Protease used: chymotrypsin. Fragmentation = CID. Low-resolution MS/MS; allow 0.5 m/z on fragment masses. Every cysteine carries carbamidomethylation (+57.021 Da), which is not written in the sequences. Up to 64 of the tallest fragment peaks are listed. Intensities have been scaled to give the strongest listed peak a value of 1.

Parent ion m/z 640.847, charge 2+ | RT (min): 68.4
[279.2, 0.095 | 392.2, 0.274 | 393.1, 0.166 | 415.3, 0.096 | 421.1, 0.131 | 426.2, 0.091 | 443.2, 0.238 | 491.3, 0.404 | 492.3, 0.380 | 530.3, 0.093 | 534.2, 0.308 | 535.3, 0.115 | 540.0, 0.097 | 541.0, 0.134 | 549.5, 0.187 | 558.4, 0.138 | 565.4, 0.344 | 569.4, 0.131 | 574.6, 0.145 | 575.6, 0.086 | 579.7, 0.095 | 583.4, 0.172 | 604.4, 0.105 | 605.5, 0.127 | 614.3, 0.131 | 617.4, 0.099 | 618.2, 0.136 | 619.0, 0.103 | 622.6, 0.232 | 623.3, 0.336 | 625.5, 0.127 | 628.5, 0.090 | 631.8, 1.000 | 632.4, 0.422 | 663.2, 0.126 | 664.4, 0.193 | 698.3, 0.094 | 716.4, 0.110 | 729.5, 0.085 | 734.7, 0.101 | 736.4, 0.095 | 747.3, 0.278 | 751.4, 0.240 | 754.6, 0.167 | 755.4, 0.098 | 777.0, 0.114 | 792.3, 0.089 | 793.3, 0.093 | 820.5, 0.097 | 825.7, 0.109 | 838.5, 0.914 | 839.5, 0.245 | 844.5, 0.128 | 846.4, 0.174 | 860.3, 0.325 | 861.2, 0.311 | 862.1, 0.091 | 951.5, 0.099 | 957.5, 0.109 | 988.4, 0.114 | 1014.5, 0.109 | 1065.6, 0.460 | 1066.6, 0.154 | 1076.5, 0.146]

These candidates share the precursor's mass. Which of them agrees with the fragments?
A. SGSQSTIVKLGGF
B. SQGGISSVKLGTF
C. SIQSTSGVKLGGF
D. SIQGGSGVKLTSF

Candidate B: SQGGISSVKLGTF. How many b and y ions does each candidate match? 3 for A, 14 for B, 5 for C and 6 for D.

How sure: 99%
Peak annotations:
y5: 565.4
y6: 664.4
y7: 751.4
y8: 838.5
y9: 951.5
y11: 1065.6
b5: 443.2
b6: 530.3
b7: 617.4
b8: 716.4
b9: 844.5
b10: 957.5
b11: 1014.5
y8-18: 820.5
b5-17: 426.2
b8-18: 698.3
a5: 415.3
prec-18^2: 631.8
y8 M+1: 839.5
y11 M+1: 1066.6